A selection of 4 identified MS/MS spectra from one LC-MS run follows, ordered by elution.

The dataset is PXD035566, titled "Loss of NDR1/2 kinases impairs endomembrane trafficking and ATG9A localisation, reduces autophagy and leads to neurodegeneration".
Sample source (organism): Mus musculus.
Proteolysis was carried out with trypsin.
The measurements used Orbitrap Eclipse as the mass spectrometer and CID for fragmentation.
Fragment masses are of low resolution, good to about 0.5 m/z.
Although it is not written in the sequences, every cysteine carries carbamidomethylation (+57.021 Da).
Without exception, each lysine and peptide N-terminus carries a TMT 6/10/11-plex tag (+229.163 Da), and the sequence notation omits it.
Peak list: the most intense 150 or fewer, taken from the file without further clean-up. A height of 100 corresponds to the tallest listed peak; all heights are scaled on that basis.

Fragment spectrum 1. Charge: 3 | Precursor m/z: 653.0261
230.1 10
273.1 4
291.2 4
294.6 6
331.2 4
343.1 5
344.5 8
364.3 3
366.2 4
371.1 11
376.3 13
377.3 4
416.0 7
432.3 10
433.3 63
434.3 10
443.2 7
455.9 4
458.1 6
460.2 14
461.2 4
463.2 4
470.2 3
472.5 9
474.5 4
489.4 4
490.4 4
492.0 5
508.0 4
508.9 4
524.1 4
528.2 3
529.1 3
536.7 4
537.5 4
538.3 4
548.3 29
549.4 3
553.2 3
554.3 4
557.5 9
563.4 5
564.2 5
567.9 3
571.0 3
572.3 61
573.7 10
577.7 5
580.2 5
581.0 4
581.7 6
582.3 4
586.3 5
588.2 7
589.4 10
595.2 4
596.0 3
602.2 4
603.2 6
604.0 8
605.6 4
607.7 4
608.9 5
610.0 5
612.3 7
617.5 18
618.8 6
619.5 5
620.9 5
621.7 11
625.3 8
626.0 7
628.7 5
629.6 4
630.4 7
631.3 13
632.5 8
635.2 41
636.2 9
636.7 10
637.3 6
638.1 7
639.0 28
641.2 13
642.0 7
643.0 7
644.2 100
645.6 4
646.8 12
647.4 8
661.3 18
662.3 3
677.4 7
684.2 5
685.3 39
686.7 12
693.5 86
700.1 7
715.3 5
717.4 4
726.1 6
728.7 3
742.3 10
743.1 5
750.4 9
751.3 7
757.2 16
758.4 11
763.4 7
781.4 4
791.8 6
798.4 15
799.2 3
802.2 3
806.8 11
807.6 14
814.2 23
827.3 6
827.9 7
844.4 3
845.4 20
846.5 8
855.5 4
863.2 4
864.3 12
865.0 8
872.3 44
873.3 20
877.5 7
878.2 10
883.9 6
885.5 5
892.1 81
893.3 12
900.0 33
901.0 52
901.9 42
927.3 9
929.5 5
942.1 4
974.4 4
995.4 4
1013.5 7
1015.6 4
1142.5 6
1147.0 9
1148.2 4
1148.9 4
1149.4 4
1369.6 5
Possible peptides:
- NLDLLSQLNERQER | 0.99
Elemental formula: C79[13C]4H142N25[15N]O28; Bond coverage: 9 of 13
Fragment matches: y11^2 693.5, b13^2 892.1, b3 572.3, b4 or b10^2 685.3, y6-NH3 814.2, b5 798.4, y13^2 807.6, y3 432.3, y10^2 636.7, y7^2 472.5, y7-NH3 927.3, b7 1013.5, y4 588.2, b6 885.5, b10 1369.6, b5 iso1 799.2

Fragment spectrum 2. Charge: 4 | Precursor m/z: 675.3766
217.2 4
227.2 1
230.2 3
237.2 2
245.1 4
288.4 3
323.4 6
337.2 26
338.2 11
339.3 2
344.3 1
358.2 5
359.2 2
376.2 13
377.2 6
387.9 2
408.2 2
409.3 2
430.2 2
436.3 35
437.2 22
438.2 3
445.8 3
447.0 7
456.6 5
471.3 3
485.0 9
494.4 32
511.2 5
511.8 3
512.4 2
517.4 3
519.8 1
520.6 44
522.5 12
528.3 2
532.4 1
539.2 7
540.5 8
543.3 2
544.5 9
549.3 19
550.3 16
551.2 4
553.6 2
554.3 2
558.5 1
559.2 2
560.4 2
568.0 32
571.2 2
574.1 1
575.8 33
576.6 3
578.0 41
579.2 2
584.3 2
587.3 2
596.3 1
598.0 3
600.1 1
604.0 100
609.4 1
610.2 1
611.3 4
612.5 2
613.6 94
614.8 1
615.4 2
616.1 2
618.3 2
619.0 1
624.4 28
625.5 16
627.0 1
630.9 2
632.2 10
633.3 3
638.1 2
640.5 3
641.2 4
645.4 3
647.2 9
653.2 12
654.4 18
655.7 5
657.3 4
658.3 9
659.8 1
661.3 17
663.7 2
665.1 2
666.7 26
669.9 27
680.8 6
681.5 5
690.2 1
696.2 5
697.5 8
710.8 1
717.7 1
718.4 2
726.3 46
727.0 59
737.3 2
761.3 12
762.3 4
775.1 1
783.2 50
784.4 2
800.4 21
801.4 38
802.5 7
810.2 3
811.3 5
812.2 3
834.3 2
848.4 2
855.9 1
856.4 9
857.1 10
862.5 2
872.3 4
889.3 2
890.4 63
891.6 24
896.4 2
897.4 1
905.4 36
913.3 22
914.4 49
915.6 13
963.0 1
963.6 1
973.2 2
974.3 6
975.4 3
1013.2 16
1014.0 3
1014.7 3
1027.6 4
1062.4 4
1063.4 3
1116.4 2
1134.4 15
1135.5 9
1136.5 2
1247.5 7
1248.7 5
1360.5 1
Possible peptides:
- SLSDEEPFLILADQHEIRK | 0.99
Elemental formula: C115[13C]8H198N28[15N]2O37; Bond coverage: 14 of 18
Fragment matches: y13^3 604.0, y8^2 613.6, b6 890.4, y11^2 783.2, y10^2 726.3, y6^2 520.6, y7^2 578.0, y13^2 905.4, b8^2 568.0, b7^2 494.4, b9^2 624.4, y9^2 669.9, b8 1134.4, y1 376.2, b5 761.3, y11^3 522.5, b4 632.2, b8 iso1 1135.5, y12^2 856.4, y10^3 485.0, b9 1247.5, b9 iso1 1248.7, b5 iso1 762.3, b16^2 1027.6, b3 517.4, b4 iso1 633.3, y3 645.4, b2 430.2

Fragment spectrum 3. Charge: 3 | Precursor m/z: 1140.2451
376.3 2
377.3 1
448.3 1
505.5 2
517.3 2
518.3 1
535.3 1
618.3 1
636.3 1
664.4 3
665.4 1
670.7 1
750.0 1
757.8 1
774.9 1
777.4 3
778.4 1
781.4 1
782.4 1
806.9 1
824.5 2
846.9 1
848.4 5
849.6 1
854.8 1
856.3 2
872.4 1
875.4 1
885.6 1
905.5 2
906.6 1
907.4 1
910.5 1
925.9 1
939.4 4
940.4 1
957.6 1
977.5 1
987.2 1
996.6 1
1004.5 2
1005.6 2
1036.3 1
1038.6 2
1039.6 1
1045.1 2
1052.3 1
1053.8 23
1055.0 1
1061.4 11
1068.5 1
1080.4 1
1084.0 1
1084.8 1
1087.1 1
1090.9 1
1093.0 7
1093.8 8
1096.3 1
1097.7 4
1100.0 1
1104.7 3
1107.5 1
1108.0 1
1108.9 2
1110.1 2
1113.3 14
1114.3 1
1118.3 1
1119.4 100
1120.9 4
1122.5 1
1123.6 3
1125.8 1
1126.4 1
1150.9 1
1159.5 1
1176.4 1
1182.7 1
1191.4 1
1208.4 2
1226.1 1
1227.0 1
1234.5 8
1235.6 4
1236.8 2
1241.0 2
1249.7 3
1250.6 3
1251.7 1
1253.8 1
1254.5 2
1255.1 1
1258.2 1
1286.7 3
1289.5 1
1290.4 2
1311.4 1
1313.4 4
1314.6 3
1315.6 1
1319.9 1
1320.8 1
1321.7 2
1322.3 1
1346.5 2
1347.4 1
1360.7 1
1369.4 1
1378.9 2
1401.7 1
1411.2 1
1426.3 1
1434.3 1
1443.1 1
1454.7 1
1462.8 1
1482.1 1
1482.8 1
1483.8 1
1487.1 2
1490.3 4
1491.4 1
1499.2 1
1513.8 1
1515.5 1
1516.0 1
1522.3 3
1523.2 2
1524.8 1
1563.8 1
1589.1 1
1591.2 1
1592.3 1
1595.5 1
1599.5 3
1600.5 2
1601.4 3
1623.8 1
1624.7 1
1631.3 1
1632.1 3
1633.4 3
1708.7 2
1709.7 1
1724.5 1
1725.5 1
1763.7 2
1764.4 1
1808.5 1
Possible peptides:
- FASEIAGVDDLGTTGRGNDM[Oxidation]QVGTYIEK | 0.99
Elemental formula: C141[13C]8H238N36[15N]2O51S; Bond coverage: 9 of 27
Fragment matches: b9 1119.4, b19^2 1053.8, b10 1234.5, y18^2 1093.0, b6 848.4, b10 iso1 1235.6, y6 939.4, b4 664.4, b5 777.4, y12 1599.5, y20^2 1208.4, y12 iso1 1600.5, b8 1004.5, b5 iso1 778.4, y6 iso1 940.4, b4 iso1 665.4

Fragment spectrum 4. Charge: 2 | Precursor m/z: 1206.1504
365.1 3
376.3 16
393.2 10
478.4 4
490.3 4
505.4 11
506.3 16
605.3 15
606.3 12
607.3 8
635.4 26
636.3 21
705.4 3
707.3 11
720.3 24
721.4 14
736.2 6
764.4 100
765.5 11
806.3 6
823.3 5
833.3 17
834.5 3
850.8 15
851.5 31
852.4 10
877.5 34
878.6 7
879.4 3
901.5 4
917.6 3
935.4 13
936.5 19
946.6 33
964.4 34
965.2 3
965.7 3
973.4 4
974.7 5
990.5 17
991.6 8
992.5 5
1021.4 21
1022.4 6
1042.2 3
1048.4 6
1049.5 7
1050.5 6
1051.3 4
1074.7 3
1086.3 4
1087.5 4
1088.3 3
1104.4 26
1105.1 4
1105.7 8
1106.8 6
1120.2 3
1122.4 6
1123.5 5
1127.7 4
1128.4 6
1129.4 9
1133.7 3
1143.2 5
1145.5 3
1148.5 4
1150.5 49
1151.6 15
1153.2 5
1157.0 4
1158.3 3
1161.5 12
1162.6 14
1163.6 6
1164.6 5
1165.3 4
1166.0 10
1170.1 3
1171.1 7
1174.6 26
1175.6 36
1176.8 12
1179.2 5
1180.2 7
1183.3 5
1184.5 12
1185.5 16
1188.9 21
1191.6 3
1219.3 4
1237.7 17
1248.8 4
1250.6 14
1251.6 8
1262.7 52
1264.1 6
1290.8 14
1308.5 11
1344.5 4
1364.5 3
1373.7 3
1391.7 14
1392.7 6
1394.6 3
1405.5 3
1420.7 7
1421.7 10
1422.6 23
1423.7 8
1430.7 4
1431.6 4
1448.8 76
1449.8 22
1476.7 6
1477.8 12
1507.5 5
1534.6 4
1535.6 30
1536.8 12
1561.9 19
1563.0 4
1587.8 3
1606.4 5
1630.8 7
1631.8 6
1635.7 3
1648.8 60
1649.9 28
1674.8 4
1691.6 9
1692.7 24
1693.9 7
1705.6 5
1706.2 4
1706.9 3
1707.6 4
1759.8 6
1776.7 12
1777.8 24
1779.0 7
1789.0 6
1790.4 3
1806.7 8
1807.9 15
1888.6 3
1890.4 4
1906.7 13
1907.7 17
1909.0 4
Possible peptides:
- LFDDGTLGISLDETVTEK | 0.90
Elemental formula: C101[13C]8H177N21[15N]2O37; Bond coverage: 10 of 17
Fragment matches: b4 720.3, y1 376.3, b3 605.3, b4 iso1 721.4, y9 1250.6, y6 935.4, b9 1161.5, y2 505.4, y9 iso1 1251.6, y11 1420.7, b12 1476.7, y14-NH3 1674.8, b2 490.3, b10 1248.8, b7-H2O 973.4, b13-H2O 1587.8, y4 705.4